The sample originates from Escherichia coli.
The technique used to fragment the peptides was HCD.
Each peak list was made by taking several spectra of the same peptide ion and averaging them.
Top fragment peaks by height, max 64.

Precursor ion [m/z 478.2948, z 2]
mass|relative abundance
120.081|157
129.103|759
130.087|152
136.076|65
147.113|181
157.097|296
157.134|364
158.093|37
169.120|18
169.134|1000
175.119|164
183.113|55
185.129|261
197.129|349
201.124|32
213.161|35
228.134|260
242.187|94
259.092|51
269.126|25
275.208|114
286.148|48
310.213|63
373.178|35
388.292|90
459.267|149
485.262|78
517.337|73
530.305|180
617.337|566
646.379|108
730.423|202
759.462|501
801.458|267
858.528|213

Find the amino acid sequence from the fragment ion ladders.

From precursor m/z 478.2948 and charge 2+, the neutral mass comes to 954.575 Da.

y ions, from the C-terminus, starting at water plus a proton (19.018):
y1 147.113: +128.095 = K
y2 275.208: +128.095 = K
y3 388.292: +113.084 = L/I
y4 517.337: +129.045 = E
y5 646.379: +129.042 = E
y6 759.462: +113.083 = L/I
y7 858.528: +99.066 = V
What remains between the final y ion and the whole peptide (MH+)? 97.05 = P

b series, N-terminal end first, starting from the mass of a proton (1.007):
b2 197.129: +196.122 = a mass that would fit P + V
b3 310.213: +113.084 = L/I

It matches PVLEELKK, which is 954.575 Da by calculation. Note that the steps do not separate L from I.

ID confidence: 0.99
Fragment annotation: y1-H2O = 129.103, y1-NH3 = 130.087, y1 = 147.113, a2 = 169.134, b2 = 197.129, internal-VL = 213.161, internal-LK = 242.187, internal-EE = 259.092, y2 = 275.208, b3 = 310.213, y3 = 388.292, internal-LEEL = 485.262, y4 = 517.337, y5 = 646.379, y6 = 759.462, y7 = 858.528